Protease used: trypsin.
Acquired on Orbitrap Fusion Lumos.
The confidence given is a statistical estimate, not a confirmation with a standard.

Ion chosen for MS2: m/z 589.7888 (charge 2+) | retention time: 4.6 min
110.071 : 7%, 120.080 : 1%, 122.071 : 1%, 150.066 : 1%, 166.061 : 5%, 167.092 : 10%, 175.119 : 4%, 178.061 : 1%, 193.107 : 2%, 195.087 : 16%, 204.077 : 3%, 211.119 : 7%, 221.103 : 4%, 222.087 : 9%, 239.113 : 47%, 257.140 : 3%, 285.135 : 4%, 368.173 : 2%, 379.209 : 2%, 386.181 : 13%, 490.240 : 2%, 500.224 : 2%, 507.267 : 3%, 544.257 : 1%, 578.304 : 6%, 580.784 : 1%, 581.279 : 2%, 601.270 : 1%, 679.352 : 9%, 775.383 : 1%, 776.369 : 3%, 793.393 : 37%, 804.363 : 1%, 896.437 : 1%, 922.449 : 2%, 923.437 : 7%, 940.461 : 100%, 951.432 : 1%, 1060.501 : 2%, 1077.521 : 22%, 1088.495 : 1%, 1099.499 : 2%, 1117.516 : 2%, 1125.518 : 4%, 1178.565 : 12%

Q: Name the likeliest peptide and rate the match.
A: THFNTAQGFR (very high, 99%)

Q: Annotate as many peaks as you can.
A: y1 = 175.119; y3 = 379.209; y4 = 507.267; y5 = 578.304; y6 = 679.352; y7 = 793.393; y8 = 940.461; y9 = 1077.521; b2 = 239.113; b3 = 386.181; b4 = 500.224; b5 = 601.270; y4-NH3 = 490.240; y7-H2O = 775.383; y7-NH3 = 776.369; y8-H2O = 922.449; y8-NH3 = 923.437; y9-NH3 = 1060.501; b2-H2O = 221.103; b3-H2O = 368.173; a2 = 211.119; parent-H2O²⁺ = 580.784; parent-NH3²⁺ = 581.279; parent = 1178.565; internal HF-CO = 257.140; internal HF = 285.135; Imm-H = 110.071; Imm-F = 120.080